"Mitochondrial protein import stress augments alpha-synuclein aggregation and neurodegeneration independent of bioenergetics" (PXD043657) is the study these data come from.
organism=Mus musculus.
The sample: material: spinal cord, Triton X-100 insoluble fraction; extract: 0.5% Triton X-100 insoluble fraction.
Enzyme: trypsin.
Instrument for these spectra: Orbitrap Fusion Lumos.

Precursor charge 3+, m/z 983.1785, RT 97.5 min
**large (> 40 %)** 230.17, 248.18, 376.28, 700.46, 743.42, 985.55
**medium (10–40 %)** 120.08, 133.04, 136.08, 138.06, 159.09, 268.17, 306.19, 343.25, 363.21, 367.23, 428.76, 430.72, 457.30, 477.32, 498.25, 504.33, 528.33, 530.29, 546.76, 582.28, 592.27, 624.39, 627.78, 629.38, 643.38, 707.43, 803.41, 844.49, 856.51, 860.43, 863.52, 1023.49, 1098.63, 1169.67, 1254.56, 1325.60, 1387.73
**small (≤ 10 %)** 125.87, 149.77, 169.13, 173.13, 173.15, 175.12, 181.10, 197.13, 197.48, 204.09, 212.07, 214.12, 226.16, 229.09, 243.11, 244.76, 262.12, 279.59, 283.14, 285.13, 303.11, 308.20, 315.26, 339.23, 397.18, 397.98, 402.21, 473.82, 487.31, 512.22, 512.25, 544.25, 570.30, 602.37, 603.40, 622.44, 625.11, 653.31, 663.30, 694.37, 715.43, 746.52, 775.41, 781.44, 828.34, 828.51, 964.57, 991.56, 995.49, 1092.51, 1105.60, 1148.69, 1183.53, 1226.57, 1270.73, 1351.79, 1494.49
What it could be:
1. [TMT6plex]-HYLC[Carbamidomethyl]GYC[Carbamidomethyl]AAFNNVAITYPVQK[TMT6plex] (prob. 99%)
PTMs: a TMT 6/10/11-plex tag on the N-terminus, carbamidomethylation on C4, carbamidomethylation on C7 and a TMT 6/10/11-plex tag on K21 | Elemental formula: C129[13C]8H205N31[15N]2O35S2 | Calculated mass: 2946.4926 Da | Bond coverage: 16 of 20 | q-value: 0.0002 | Species: Mus musculus | Neutral mass: 2946.514 Da | Order not shown by the fragments: F10-V13, A14-I15
Fragment annotation:
| m/z | ion |
|---|---|
| 376.28 | y_1 |
| 504.33 | y_2 |
| 603.40 | y_3 |
| 700.46 | y_4 |
| 863.52 | y_5 |
| 964.57 | y_6 |
| 1148.69 | y_8 |
| 367.23 | b_1 |
| 530.29 | b_2 |
| 643.38 | b_3 |
| 803.41 | b_4 |
| 402.21 | b_4^2 |
| 860.43 | b_5 |
| 430.72 | b_5^2 |
| 1023.49 | b_6 |
| 512.25 | b_6^2 |
| 1183.53 | b_7 |
| 592.27 | b_7^2 |
| 1254.56 | b_8 |
| 627.78 | b_8^2 |
| 1325.60 | b_9 |
| 663.30 | b_9^2 |
| 487.31 | y_2-NH3 |
| 339.23 | a_1 |
| 775.41 | a_4 |
| 995.49 | a_6 |
| 1226.57 | a_8 |
| 303.11 | internal C[Carbamidomethyl]AA |
| 120.08 | imm(F) |
| 133.04 | imm(C(cam)) |
| 136.08 | imm(Y) |
| 230.17 | cleaved tag |